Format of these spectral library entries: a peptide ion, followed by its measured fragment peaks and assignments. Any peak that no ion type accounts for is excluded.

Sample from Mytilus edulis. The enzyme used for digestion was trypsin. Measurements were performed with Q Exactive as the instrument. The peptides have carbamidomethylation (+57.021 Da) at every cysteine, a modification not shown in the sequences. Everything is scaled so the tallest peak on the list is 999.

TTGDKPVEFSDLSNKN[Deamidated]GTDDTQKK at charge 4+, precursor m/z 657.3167
185.092 Th / 91 (b2-18) | 197.128 Th / 121 (int(PV)) | 201.123 Th / 130 (int(LS)) | 203.102 Th / 261 (b2) | 244.129 Th / 107 (int(DK)) | 275.207 Th / 189 (y2) | 326.170 Th / 224 (int(PVE)) | 350.133 Th / 119 (int(FSD)) |
473.238 Th / 98 (int(PVEF)) | 504.238 Th / 93 (y9^2) | 504.313 Th / 341 (y4) | 560.273 Th / 115 (int(PVEFS)) | 619.339 Th / 259 (y5) | 625.300 Th / 97 (y11^2) | 668.816 Th / 257 (y12^2) | 669.320 Th / 321 (y12^2 13C) |
675.297 Th / 122 (int(PVEFSD)) | 699.362 Th / 141 (b7) | 725.361 Th / 198 (y13^2) | 734.364 Th / 131 (y6) | 782.873 Th / 183 (y14^2) | 801.387 Th / 296 (b15-18^2) | 817.380 Th / 85 (y15-18^2) | 826.398 Th / 271 (y15^2) |
828.410 Th / 440 (b8) | 842.400 Th / 86 (y23^3) | 874.420 Th / 116 (y8-18) | 892.435 Th / 744 (y8) | 899.925 Th / 215 (y16^2) | 955.939 Th / 102 (y17-17^2) | 964.447 Th / 112 (y17^2) | 989.455 Th / 240 (y9-18) |
1007.461 Th / 999 (y9) | 1053.499 Th / 130 (y19-18^2) | 1062.511 Th / 387 (b10) | 1117.549 Th / 93 (y10-18) | 1135.554 Th / 198 (y10) | 1177.535 Th / 150 (b11) | 1232.567 Th / 85 (y11-17) | 1249.605 Th / 99 (y11) |
1336.625 Th / 126 (y12)
Reliability: near certain

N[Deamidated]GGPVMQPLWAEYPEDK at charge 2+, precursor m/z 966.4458
136.076 Th / 379 (Imm-Y) | 254.150 Th / 130 (int(GPV)) | 262.139 Th / 234 (y2) | 327.131 Th / 125 (b4) | 339.203 Th / 136 (int(QPL)) | 398.203 Th / 297 (a5) | 426.198 Th / 286 (b5) | 468.260 Th / 145 (int(PLWA)) |
488.235 Th / 999 (y4) | 557.239 Th / 174 (b6) | 597.303 Th / 266 (int(PLWAE)) | 651.299 Th / 524 (y5) | 760.364 Th / 245 (int(PLWAEY)) | 780.335 Th / 165 (y6) | 851.368 Th / 255 (y7) | 1037.452 Th / 172 (y8) |
1247.591 Th / 838 (y10) | 1248.595 Th / 875 (y10 13C) | 1358.632 Th / 251 (y11-17) | 1375.663 Th / 126 (y11)
Reliability: very likely

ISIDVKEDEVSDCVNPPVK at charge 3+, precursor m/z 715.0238
173.128 Th / 187 (a2) | 183.112 Th / 34 (b2-18) | 195.112 Th / 36 (int(PP)) | 201.122 Th / 156 (b2) | 228.170 Th / 33 (y2-18) | 276.064 Th / 46 (int(DC)) | 294.180 Th / 82 (int(PPV)) | 316.150 Th / 151 (int(SID)) |
343.233 Th / 149 (y3) | 363.094 Th / 38 (int(SDC)) | 415.217 Th / 65 (int(SIDV)) | 422.275 Th / 72 (y4-18) | 429.234 Th / 56 (b4) | 440.285 Th / 999 (y4) | 472.240 Th / 49 (int(DVKE)) | 502.213 Th / 81 (int(KEDE)) |
528.301 Th / 35 (b5) | 537.301 Th / 63 (y5-17) | 554.327 Th / 235 (y5) | 653.396 Th / 143 (y6) | 808.380 Th / 34 (y14^2) | 813.426 Th / 196 (y7) | 857.916 Th / 34 (y15^2) | 858.418 Th / 45 (y15^2 13C) |
900.463 Th / 53 (b8) | 928.456 Th / 206 (y8) | 997.481 Th / 46 (y9-18) | 1015.484 Th / 457 (y9) | 1029.505 Th / 203 (b9) | 1114.558 Th / 62 (y10) | 1128.570 Th / 38 (b10) | 1243.584 Th / 44 (y11) |
1358.628 Th / 56 (y12) | 1359.625 Th / 59 (y12 13C) | 1487.655 Th / 87 (y13)
Reliability: near certain